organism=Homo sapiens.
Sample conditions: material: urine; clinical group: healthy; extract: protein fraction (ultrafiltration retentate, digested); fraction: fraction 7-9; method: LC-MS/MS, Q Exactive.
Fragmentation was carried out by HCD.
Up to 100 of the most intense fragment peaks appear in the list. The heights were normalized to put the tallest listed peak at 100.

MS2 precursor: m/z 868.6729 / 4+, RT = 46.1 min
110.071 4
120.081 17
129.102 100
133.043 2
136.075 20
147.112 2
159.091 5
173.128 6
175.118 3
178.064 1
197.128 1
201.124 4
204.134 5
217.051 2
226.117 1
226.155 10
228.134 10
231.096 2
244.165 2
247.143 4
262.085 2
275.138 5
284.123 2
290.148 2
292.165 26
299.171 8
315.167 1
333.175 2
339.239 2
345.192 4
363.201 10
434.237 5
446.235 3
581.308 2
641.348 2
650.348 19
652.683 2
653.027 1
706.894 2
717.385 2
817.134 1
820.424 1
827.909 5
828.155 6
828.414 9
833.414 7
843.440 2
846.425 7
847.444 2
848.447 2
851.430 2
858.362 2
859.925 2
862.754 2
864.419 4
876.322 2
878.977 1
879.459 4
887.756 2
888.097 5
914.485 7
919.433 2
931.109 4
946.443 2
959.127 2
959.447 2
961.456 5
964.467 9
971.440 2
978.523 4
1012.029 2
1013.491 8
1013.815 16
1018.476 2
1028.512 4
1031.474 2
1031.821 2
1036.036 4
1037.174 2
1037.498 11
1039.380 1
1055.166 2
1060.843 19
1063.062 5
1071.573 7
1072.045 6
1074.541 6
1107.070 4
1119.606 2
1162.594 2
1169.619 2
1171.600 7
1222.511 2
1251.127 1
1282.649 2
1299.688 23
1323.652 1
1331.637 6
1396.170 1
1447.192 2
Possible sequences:
1) YKAAFTEC(+57.02)C(+57.02)QAADKAAC(+57.02)LLPKLDELRDEGK (99%)
Monoisotopic mass: 3470.6632 Da
Mass error: -0.2 ppm
Matched intensity: 70%
Backbone bonds with an ion: 23 of 29
Protein: Albumin (ALB, P02768)
Protein's organism: Homo sapiens
Measured neutral mass: 3470.662 Da
Peak annotations: 129.102 = y1-H2O, 292.165 = b2, 1299.688 = y11, 136.075 = Imm-Y, 650.348 = y11++, 1060.843 = y28+++, 120.081 = Imm-F, 226.155 = internal PK, 363.201 = b3, 964.467 = y25+++, 828.414 = y7-H2O, 1013.491 = y26+++, 914.485 = y16++, 846.425 = y7, 1071.573 = y19++, 1074.541 = y9, 828.155 = y29++++ iso1, 888.097 = y23+++ iso1, 275.138 = b2-NH3, 1063.062 = y19-NH3++, 827.909 = y29++++, 961.456 = y8, 434.237 = b4, 204.134 = y2, 978.523 = y17++, 864.419 = precursor-NH3++++, 1036.036 = y18++, 345.192 = b3-H2O, 1107.070 = y20++, 133.043 = Imm-C(cam), 717.385 = y6, 333.175 = y3, 147.112 = y1, 1037.174 = y27+++, 641.348 = y11-H2O++, 858.362 = b15++, 887.756 = y23+++, 971.440 = b8, 843.440 = y14++, 1282.649 = y11-NH3, 339.239 = internal LPK, 290.148 = internal AAF, 1162.594 = y21-NH3++, 231.096 = internal TE, 652.683 = y17+++, 706.894 = y12++, 581.308 = b5, 1251.127 = y22++, 878.977 = y15++, 315.167 = y3-H2O